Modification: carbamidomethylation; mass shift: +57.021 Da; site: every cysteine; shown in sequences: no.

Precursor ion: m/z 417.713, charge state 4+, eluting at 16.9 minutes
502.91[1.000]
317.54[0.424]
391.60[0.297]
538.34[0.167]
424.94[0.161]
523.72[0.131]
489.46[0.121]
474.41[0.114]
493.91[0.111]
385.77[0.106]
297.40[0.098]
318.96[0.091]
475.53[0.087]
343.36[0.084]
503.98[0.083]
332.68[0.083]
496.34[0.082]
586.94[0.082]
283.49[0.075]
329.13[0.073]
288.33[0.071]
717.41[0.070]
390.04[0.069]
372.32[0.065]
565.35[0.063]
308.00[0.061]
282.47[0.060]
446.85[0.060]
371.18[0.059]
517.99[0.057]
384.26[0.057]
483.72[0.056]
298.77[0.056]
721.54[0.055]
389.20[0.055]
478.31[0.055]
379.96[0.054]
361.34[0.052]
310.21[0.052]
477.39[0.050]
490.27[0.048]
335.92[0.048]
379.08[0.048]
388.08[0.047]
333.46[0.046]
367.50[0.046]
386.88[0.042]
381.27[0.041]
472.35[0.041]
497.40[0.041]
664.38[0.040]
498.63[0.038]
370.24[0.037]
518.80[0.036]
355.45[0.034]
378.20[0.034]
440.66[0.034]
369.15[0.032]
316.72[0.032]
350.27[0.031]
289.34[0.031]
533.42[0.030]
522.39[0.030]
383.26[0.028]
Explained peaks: y6++ (343.36); y7++ +Y (424.94); y8++ +V (474.41); y9++ +G (502.91); y10++ +A (538.34); y11++ +P (586.94); y15+++ (523.72); b5 (496.34); b6++ +P (297.40); b7 +A (664.38); b7++ (332.68); y9-H2O++ (493.91)
What it could be:
  VTHASPAGVYAHTSNR: 99%
Modifications: none; Formula: C71H110N24O23; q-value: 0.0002; Organism: Drosophila melanogaster; Residues whose order the peaks leave open: T2-S5, A11-R16

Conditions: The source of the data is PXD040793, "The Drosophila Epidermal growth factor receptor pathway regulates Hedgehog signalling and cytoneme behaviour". Taxonomy: Drosophila melanogaster. Sample conditions: material: whole larvae; genotype: act-Gal4, Gal80ts > UAS-Ihog-RFP; treatment: RFP-Trap pull-down of Ihog-RFP; time: 18 h transgene expression; extract: RFP-Trap immunoprecipitate. Digest: trypsin. Which instrument and fragmentation? LTQ Orbitrap Velos and CID. Fragment masses are of low resolution, good to about 0.5 m/z.